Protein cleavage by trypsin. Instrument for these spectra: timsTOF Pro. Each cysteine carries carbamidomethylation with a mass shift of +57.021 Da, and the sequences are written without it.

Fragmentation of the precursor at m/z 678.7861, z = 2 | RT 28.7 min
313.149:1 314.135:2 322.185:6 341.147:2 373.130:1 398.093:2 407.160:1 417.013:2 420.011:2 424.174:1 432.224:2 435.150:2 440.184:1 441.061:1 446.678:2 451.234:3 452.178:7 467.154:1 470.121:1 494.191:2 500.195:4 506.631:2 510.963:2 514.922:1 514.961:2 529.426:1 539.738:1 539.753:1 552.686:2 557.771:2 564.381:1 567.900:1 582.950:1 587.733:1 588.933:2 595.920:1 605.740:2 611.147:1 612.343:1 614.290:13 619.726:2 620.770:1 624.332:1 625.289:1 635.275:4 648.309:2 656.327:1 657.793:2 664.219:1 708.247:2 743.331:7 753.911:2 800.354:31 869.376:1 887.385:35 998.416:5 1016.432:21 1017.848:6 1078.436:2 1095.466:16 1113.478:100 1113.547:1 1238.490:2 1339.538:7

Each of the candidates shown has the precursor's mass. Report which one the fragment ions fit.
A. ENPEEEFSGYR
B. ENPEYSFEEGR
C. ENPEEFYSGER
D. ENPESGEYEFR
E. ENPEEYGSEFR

Candidate D: ENPESGEYEFR.

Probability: 0.99
Annotation: {"322.185": "y2", "451.234": "y3", "614.290": "y4", "743.331": "y5", "800.354": "y6", "887.385": "y7", "1016.432": "y8", "1113.478": "y9", "341.147": "b3", "869.376": "y7-H2O", "998.416": "y8-H2O", "1095.466": "y9-H2O", "452.178": "b4-H2O", "313.149": "a3", "314.135": "int PES", "500.195": "int PESGE"}